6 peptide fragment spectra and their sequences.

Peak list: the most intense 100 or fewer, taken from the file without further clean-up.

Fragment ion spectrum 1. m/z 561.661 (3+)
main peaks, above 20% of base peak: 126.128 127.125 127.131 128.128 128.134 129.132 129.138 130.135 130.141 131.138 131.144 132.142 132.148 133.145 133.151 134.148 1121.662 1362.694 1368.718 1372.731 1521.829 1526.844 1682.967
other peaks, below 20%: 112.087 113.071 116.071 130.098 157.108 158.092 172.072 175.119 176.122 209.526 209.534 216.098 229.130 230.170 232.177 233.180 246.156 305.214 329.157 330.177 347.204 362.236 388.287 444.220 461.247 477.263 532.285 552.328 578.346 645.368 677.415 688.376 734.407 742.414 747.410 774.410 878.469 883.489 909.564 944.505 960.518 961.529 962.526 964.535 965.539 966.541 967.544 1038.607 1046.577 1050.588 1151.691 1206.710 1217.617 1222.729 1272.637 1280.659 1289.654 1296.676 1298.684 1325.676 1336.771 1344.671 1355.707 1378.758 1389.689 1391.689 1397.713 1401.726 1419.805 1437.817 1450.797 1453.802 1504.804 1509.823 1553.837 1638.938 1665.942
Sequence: (tmtpro)-GDK(tmtpro)ELANTAR
Certainty: 99%
Labelled peaks:
- y1 +R, 175.119
- y2 +A, 246.156
- y3 +T, 347.204
- y4 +N, 461.247
- y5 +A, 532.285
- y6 +L, 645.368
- y7 +E, 774.410
- y8 +K(tmtpro), 1206.710
- b1 +(tmtpro)-G, 362.236
- b2 +D, 477.263
- b3 +K(tmtpro), 909.564
- b4 +E, 1038.607
- b5 +L, 1151.691
- b6 +A, 1222.729
- b7 +N, 1336.771
- b8 +T, 1437.817
- y1-H2O, 157.108
- y1-NH3, 158.092
- y2-NH3, 229.130
- y3-NH3, 330.177
- y4-NH3, 444.220
- b8-H2O, 1419.805
- precursor, 1682.967
- imm. R-NH3, 112.087
- tag ion, 305.214
- reporter ion, 126.128
- reporter ion, 127.125
- reporter ion, 127.131
- reporter ion, 128.128
- reporter ion, 128.134
- reporter ion, 129.132
- reporter ion, 129.138
- reporter ion, 130.135
- reporter ion, 130.141
- reporter ion, 131.138
- reporter ion, 131.144
- reporter ion, 132.142
- reporter ion, 132.148
- reporter ion, 133.145
- reporter ion, 133.151
- reporter ion, 134.148
- y1 isotope, 176.122

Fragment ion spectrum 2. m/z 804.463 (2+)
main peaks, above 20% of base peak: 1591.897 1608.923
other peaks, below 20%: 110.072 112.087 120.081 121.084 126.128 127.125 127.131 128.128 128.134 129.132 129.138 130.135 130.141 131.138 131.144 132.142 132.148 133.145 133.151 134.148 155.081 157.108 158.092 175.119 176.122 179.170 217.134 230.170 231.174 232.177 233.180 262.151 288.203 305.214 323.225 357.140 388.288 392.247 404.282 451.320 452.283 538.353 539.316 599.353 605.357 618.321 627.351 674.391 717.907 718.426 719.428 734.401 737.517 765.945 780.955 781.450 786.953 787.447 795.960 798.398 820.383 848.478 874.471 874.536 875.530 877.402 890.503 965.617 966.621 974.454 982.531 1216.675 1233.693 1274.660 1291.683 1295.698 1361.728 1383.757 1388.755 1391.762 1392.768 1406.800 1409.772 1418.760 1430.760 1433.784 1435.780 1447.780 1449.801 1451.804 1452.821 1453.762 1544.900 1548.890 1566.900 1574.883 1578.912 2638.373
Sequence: (tmtpro)-SGGVERPFVLSR
Certainty: 90%
Labelled peaks:
- y1 +R, 175.119
- y2 +S, 262.151
- y6, 718.426
- y11, 1216.675
- b1 +(tmtpro)-S, 392.247
- b4 +GGV, 605.357
- b5 +E, 734.401
- b6 +R, 890.503
- b9 +PFV, 1233.693
- y1-H2O, 157.108
- y1-NH3, 158.092
- imm. R-NH3, 112.087
- imm. F, 120.081
- tag ion, 305.214
- reporter ion, 126.128
- reporter ion, 127.125
- reporter ion, 127.131
- reporter ion, 128.128
- reporter ion, 128.134
- reporter ion, 129.132
- reporter ion, 129.138
- reporter ion, 130.135
- reporter ion, 130.141
- reporter ion, 131.138
- reporter ion, 131.144
- reporter ion, 132.142
- reporter ion, 132.148
- reporter ion, 133.145
- reporter ion, 133.151
- reporter ion, 134.148
- imm. F isotope, 121.084
- y1 isotope, 176.122

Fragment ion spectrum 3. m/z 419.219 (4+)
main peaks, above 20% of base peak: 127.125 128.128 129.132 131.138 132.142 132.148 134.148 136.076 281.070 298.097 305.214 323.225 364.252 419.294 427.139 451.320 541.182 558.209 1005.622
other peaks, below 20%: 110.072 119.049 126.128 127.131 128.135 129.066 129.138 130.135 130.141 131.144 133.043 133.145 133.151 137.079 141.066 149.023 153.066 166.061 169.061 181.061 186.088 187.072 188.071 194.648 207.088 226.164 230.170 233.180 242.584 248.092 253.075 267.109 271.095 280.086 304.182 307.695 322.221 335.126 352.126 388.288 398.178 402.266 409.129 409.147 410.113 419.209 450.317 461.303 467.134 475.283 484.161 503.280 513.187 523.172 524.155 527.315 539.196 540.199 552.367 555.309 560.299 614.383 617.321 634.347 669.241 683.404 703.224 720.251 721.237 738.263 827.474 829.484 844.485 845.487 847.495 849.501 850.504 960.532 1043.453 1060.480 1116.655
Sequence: (tmtpro)-C(cam)HEGGQSYK(tmtpro)
Certainty: 85%
Labelled peaks:
- y1 +K(tmtpro), 451.320
- y1++, 226.164
- y2 +Y, 614.383
- y2++, 307.695
- b7, 1060.480
- y3-H2O, 683.404
- b7-NH3, 1043.453
- imm. H, 110.072
- imm. C(cam), 133.043
- imm. Y, 136.076
- tag ion, 305.214
- reporter ion, 126.128
- reporter ion, 127.125
- reporter ion, 127.131
- reporter ion, 128.128
- reporter ion, 128.135
- reporter ion, 129.132
- reporter ion, 129.138
- reporter ion, 130.135
- reporter ion, 130.141
- reporter ion, 131.138
- reporter ion, 131.144
- reporter ion, 132.142
- reporter ion, 132.148
- reporter ion, 133.145
- reporter ion, 133.151
- reporter ion, 134.148
- imm. Y isotope, 137.079

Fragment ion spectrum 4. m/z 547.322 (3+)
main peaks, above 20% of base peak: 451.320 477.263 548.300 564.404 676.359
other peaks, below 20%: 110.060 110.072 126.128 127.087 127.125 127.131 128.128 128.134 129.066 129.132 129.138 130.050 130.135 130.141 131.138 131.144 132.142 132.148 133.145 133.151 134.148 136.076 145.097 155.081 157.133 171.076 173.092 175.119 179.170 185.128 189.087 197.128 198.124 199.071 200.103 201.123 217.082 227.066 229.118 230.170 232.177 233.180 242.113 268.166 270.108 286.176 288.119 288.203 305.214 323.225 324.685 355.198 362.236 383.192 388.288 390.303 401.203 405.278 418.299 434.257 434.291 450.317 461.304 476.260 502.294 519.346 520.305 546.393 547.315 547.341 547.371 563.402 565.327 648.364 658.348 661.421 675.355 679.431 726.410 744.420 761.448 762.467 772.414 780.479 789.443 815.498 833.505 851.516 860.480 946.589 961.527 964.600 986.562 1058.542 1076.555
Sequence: (tmtpro)-GDAQIATDLK(tmtpro)
Certainty: 99%
Labelled peaks:
- y1 +K(tmtpro), 451.320
- y2 +L, 564.404
- y3 +D, 679.431
- y4 +T, 780.479
- y5 +A, 851.516
- y6 +I, 964.600
- b1 +(tmtpro)-G, 362.236
- b2 +D, 477.263
- b4 +AQ, 676.359
- b5 +I, 789.443
- b6 +A, 860.480
- b7 +T, 961.527
- b8 +D, 1076.555
- y1-NH3, 434.291
- y2-H2O, 546.393
- y3-H2O, 661.421
- y4-H2O, 762.467
- y5-H2O, 833.505
- y6-H2O, 946.589
- b4-H2O, 658.348
- b5-NH3, 772.414
- b8-H2O, 1058.542
- a3, 520.305
- a4, 648.364
- a5, 761.448
- int AT-CO, 145.097
- int AT-H2O, 155.081
- int IA-CO, 157.133
- int AT, 173.092
- int IA, 185.128
- int TD-CO, 189.087
- int TD-H2O, 199.071
- int AQ, 200.103
- int DL-CO, 201.123
- int TD, 217.082
- int DL, 229.118
- int IAT-H2O, 268.166
- int ATD-H2O, 270.108
- int IAT, 286.176
- int ATD, 288.119
- int IATD, 401.203
- tag ion, 305.214
- reporter ion, 126.128
- reporter ion, 127.125
- reporter ion, 127.131
- reporter ion, 128.128
- reporter ion, 128.134
- reporter ion, 129.132
- reporter ion, 129.138
- reporter ion, 130.135
- reporter ion, 130.141
- reporter ion, 131.138
- reporter ion, 131.144
- reporter ion, 132.142
- reporter ion, 132.148
- reporter ion, 133.145
- reporter ion, 133.151
- reporter ion, 134.148

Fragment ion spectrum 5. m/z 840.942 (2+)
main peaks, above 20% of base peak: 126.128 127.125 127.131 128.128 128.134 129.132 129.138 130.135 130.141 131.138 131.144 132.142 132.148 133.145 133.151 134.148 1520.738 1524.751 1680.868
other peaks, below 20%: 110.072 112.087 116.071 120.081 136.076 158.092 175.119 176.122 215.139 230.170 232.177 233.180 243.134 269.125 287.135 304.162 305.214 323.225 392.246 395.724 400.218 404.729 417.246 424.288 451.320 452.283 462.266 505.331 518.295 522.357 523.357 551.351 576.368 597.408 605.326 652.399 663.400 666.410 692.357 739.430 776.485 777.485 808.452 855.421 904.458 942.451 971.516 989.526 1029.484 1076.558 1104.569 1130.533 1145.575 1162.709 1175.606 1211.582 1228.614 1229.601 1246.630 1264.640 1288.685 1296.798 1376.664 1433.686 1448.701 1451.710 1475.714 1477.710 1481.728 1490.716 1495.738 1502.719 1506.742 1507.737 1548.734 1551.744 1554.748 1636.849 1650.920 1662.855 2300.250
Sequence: (tmtpro)-FVTSSYSSTLER
Certainty: 99%
Labelled peaks:
- y1 +R, 175.119
- y2 +E, 304.162
- y3 +L, 417.246
- y4 +T, 518.295
- y5 +S, 605.326
- y6 +S, 692.357
- y7 +Y, 855.421
- y8 +S, 942.451
- y9 +S, 1029.484
- y10 +T, 1130.533
- y11 +V, 1229.601
- b1 +(tmtpro)-F, 452.283
- b2 +V, 551.351
- b3 +T, 652.399
- b4 +S, 739.430
- b6 +SY, 989.526
- b7 +S, 1076.558
- b9 +ST, 1264.640
- y1-NH3, 158.092
- y2-NH3, 287.135
- y3-NH3, 400.218
- y11-H2O, 1211.582
- b5-H2O, 808.452
- b6-H2O, 971.516
- b8-H2O, 1145.575
- b9-H2O, 1246.630
- a1, 424.288
- a2, 523.357
- precursor, 1680.868
- imm. R-NH3, 112.087
- imm. F, 120.081
- imm. Y, 136.076
- tag ion, 305.214
- reporter ion, 126.128
- reporter ion, 127.125
- reporter ion, 127.131
- reporter ion, 128.128
- reporter ion, 128.134
- reporter ion, 129.132
- reporter ion, 129.138
- reporter ion, 130.135
- reporter ion, 130.141
- reporter ion, 131.138
- reporter ion, 131.144
- reporter ion, 132.142
- reporter ion, 132.148
- reporter ion, 133.145
- reporter ion, 133.151
- reporter ion, 134.148
- y1 isotope, 176.122

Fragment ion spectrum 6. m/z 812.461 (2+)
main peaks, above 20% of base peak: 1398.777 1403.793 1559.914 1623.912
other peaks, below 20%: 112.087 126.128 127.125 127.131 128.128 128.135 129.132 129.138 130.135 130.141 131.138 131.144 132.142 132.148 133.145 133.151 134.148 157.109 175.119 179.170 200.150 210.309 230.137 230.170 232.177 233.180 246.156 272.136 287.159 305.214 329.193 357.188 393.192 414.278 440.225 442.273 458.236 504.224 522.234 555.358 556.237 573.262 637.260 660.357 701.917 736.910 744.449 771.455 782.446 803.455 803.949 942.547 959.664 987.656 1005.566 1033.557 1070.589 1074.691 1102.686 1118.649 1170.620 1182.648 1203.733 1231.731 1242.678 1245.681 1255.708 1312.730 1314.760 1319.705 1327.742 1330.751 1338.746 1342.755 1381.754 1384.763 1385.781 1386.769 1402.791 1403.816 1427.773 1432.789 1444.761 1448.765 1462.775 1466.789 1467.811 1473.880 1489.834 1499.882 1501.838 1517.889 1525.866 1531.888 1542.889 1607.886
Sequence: (tmtpro)-HLK(tmtpro)DEM(ox)AR
Certainty: 90%
Labelled peaks:
- y1 +R, 175.119
- y2 +A, 246.156
- y3 +M(ox), 393.192
- y4 +E, 522.234
- y5 +D, 637.260
- y7 +LK(tmtpro), 1182.648
- b1 +(tmtpro)-H, 442.273
- b2 +L, 555.358
- b3 +K(tmtpro), 987.656
- b4 +D, 1102.686
- b5 +E, 1231.731
- y1-H2O, 157.109
- y3-CH4SO, 329.193
- y4-CH4SO, 458.236
- y4-H2O, 504.224
- y5-CH4SO, 573.262
- y6-CH4SO, 1005.566
- y7-CH4SO, 1118.649
- b6-CH4SO, 1314.760
- a1, 414.278
- a3, 959.664
- a4, 1074.691
- a5, 1203.733
- precursor-H2O++, 803.455
- precursor-NH3++, 803.949
- precursor, 1623.912
- imm. R-NH3, 112.087
- tag ion, 305.214
- reporter ion, 126.128
- reporter ion, 127.125
- reporter ion, 127.131
- reporter ion, 128.128
- reporter ion, 128.135
- reporter ion, 129.132
- reporter ion, 129.138
- reporter ion, 130.135
- reporter ion, 130.141
- reporter ion, 131.138
- reporter ion, 131.144
- reporter ion, 132.142
- reporter ion, 132.148
- reporter ion, 133.145
- reporter ion, 133.151
- reporter ion, 134.148

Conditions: Taxonomy: Python bivittatus. Proteins were cut into peptides with trypsin. The measurements were made on Q Exactive HF-X. Processing: isotope clusters collapsed and converted to charge 1; other peaks left as measured.